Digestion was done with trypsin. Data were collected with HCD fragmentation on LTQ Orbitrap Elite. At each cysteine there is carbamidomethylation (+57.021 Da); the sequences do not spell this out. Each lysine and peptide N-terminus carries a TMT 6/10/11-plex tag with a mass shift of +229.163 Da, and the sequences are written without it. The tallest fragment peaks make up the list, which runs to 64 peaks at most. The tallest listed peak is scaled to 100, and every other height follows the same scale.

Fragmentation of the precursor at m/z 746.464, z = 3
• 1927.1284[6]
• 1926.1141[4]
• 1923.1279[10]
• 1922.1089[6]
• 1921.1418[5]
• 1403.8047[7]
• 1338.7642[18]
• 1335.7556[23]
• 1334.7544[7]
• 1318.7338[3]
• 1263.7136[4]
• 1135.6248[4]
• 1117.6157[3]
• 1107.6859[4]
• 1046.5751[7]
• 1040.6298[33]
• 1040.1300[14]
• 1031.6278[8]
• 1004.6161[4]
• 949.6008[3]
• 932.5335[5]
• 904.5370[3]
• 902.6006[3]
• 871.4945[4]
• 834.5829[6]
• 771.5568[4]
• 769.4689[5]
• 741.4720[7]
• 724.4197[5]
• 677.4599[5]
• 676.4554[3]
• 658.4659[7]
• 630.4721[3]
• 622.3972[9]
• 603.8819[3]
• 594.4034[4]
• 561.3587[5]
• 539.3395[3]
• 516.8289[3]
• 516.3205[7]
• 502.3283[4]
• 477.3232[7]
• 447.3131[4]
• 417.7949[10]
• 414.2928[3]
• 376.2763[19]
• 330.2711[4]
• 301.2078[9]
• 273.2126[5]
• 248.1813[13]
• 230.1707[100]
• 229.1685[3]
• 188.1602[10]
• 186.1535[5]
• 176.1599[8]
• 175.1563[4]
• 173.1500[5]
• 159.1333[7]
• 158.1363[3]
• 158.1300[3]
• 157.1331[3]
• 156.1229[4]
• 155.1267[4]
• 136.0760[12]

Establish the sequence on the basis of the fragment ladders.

For the precursor at m/z 746.464 in charge state 3+, the neutral mass is 2236.370 Da.

Series: y; read from: C-terminus; start: water plus a proton (19.018):
y1 376.2763: +357.2585 = K(+229.16)
y2 477.3232: +101.0469 = T
y3 834.5829: +357.2597 = K(+229.16)
y4 949.6008: +115.0179 = D
y6 1107.6859: +158.0851 = a gap that may be A + S, or G + T (this step gives no order)
Remaining mass between the last y ion and MH+: 1129.69 = an unresolved gap

Take a proton (1.007) as the start and read the b series from the N-terminus:
b1 301.2078: +300.2005 = A with the terminal +229.16
b2 658.4659: +357.2581 = K(+229.16)
b3 771.5568: +113.0909 = L/I
b4 902.6006: +131.0438 = M
b5 1031.6278: +129.0272 = E
b ion 1403.8047: +372.1769 = tentatively W + W
Step from the last b ion to MH+ less water: 815.56 = an unresolved gap

Joining the ladders at b 1031.6278 and y 1107.6859: 99.07 = V

Partial sequence: AKLMEV[gap 158.0851]DKTK. Each L may be isoleucine.

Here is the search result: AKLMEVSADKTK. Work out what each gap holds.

158.0851 = SA (calculated 158.069)
Peptide mass: 2236.364 Da (calculated).

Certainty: 0.99
Peak identities:
230.1707 → tag ion
273.2126 → a1
301.2078 → b1
376.2763 → y1
417.7949 → y3^2
477.3232 → y2
516.3205 → b5^2
603.8819 → y7^2
630.4721 → a2
658.4659 → b2
771.5568 → b3
834.5829 → y3
902.6006 → b4
949.6008 → y4
1031.6278 → b5
1107.6859 → y6
1403.8047 → b9